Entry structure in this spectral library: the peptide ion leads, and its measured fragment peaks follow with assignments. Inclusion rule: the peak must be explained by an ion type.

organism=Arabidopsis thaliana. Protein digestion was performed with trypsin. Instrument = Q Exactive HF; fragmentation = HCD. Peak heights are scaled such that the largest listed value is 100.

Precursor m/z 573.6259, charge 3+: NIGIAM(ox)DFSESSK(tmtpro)
102.055: 31% <immonium E>
120.081: 100% <immonium F>
143.118: 6% <internal IG-28>
171.113: 7% <internal IG>
189.087: 5% <internal SE-28>
199.072: 11% <internal SE-18>
200.140: 69% <a2>
207.113: 9% <internal FS-28>
211.108: 5% <b2-17>
217.082: 10% <internal SE>
219.080: 6% <internal AM(ox)>
228.135: 27% <b2>
235.108: 15% <internal FS>
242.150: 9% <internal GIA>
263.071: 8% <internal M(ox)D>
269.680: 5% <y2^2>
285.155: 14% <b3>
305.214: 22% <cleaved tag>
334.107: 19% <internal AM(ox)D>
451.320: 85% <y1>
538.353: 36% <y2>
625.384: 32% <y3>
754.429: 8% <y4>
823.454: 6% <y5-18>
841.456: 11% <y5>
Match probability: 99%

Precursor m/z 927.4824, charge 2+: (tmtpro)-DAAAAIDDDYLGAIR
112.087: 4% <immonium R-17>
136.076: 21% <immonium Y>
158.093: 7% <y1-17>
175.119: 50% <y1>
271.177: 7% <y2-17>
288.203: 5% <y2>
305.214: 12% <cleaved tag>
342.212: 4% <y3-17>
359.241: 5% <y3>
399.235: 5% <y4-17>
416.260: 10% <y4>
420.242: 32% <b1>
463.283: 6% <a2>
491.279: 17% <b2>
529.345: 7% <y5>
534.321: 5% <a3>
562.315: 26% <b3>
615.344: 5% <b4-18>
633.353: 19% <b4>
692.409: 100% <y6>
704.389: 31% <b5>
790.416: 4% <y7-17>
807.435: 58% <y7>
817.478: 11% <b6>
904.454: 5% <y8-18>
922.463: 45% <y8>
932.508: 6% <b7>
1434.722: 36% <y14>
Match probability: 99%

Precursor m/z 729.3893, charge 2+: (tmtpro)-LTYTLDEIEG
102.055: 78% <immonium E>
136.076: 31% <immonium Y>
187.071: 77% <y2-18>
187.144: 17% <internal TL-28>
197.129: 22% <internal TL-18>
201.123: 10% <internal LD-28>
205.082: 10% <y2>
215.139: 55% <internal TL>
217.082: 13% <internal DE-28>
225.123: 9% <internal EI-18>
229.119: 23% <internal LD>
243.134: 29% <internal EI>
245.077: 50% <internal DE>
305.215: 16% <cleaved tag>
312.155: 8% <internal TLD-18>
330.166: 24% <internal TLD>
358.161: 11% <internal LDE>
390.303: 13% <a1>
418.298: 68% <b1>
501.335: 14% <b2-18>
519.346: 65% <b2>
654.415: 12% <a3>
664.399: 18% <b3-18>
682.409: 88% <b3>
755.464: 7% <a4>
765.446: 53% <b4-18>
783.457: 100% <b4>
878.536: 11% <b5-18>
896.542: 21% <b5>
1011.567: 81% <b6>
1140.610: 44% <b7>
Match probability: 99%